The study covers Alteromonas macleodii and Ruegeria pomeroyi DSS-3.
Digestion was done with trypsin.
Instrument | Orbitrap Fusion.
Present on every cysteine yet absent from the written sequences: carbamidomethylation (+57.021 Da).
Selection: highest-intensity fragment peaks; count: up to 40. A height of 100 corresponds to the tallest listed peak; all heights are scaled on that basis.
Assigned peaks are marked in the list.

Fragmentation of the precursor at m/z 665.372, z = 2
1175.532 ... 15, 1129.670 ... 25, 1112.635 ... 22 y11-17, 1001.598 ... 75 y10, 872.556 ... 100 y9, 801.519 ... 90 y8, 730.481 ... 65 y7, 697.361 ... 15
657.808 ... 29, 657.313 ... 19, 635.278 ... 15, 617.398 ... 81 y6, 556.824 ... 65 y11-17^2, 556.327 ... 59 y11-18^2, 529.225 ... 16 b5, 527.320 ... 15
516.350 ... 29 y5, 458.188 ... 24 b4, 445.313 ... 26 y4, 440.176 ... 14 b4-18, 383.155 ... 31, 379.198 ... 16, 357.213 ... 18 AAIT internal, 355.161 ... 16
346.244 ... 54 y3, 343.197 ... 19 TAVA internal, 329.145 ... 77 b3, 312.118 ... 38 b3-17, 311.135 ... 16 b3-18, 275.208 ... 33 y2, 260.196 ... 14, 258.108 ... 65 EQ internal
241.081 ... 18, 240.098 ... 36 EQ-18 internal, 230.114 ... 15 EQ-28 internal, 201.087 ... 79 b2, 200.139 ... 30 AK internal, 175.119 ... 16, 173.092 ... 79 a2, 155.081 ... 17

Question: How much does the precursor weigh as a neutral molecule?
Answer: Neutral mass: 1328.729 Da; formula: (m/z − 1.00728) × 2.

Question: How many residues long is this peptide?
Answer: Residues: 13.

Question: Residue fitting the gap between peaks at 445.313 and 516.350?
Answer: It works out to 71.037, which fits alanine (A) (residue mass 71.037).

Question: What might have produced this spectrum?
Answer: AEQEAAITAVAKK
Confidence in the match: near certain, 99%

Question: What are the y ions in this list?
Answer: y2, y3, y4, y5, y6, y7, y8, y9 and y10.